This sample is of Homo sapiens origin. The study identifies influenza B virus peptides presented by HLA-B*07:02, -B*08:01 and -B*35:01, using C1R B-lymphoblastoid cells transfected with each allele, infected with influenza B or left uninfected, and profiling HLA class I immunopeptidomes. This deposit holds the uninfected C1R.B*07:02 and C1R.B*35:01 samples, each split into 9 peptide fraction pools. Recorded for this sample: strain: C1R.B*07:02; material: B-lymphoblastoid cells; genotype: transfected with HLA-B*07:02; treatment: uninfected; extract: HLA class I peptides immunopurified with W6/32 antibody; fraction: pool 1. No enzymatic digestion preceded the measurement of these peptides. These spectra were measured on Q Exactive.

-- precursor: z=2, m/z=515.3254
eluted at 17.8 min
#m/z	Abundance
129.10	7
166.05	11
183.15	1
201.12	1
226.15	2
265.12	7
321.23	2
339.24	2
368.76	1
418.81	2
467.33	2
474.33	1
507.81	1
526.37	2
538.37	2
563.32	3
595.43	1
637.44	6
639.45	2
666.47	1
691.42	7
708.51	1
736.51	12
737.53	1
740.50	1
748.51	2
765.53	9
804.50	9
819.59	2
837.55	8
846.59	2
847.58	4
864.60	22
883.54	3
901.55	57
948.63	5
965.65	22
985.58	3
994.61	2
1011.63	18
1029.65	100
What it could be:
* KPLKKAVVM(+15.99) (0.90)
Formula: C47H88N12O11S; Order not fixed by the main ion series: none
Peak labels: 166.05 y_1, 201.12 y_2-CH4SO, 226.15 b_2, 265.12 y_2, 321.23 b_3-H2O, 339.24 b_3, 467.33 b_4, 538.37 internal PLKKA, 563.32 y_5, 595.43 b_5, 637.44 internal PLKKAV, 666.47 b_6, 691.42 y_6, 740.50 y_7-CH4SO, 748.51 b_7-NH3, 765.53 b_7, 804.50 y_7, 837.55 y_8-CH4SO, 846.59 b_8-H2O, 864.60 b_8, 901.55 y_8, 1029.65 p